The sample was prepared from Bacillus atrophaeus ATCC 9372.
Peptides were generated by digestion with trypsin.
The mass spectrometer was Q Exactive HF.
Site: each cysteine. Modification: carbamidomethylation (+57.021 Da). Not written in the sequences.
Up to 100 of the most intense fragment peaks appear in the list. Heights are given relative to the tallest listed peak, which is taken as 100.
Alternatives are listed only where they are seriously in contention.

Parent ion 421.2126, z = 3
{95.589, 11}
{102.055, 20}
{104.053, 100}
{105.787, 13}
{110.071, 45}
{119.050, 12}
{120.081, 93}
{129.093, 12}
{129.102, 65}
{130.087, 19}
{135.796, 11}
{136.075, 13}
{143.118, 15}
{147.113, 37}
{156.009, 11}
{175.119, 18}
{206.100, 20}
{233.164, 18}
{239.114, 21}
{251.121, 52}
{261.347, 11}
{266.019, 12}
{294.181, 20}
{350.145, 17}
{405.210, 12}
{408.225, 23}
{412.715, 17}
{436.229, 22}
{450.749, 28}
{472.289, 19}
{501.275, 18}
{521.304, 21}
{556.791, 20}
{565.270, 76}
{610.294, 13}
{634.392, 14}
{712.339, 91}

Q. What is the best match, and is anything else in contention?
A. METHEILNFK - 99%

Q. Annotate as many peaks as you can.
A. 102.055: Imm-E | 104.053: Imm-M | 110.071: Imm-H | 120.081: Imm-F | 129.102: y1-H2O+ | 130.087: y1-NH3+ | 147.113: y1+ | 239.114: int. TH | 294.181: y2+ | 408.225: y3+ | 450.749: y7++ | 501.275: y8++ | 521.304: y4+ | 556.791: y9-H2O++ | 634.392: y5+

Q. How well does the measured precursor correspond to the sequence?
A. The error is -1.0 ppm relative to the theoretical m/z of 421.2130.

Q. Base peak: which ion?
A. The ion Imm-M gives the peak at m/z 104.053; it corresponds to the immonium ion of methionine.

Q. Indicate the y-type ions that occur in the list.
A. y1, y2, y3, y4, y5, y7 and y8.

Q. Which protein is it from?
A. Spore coat protein (BATR1942_01975, A0ABN3Z9P2), residues 12 to 21.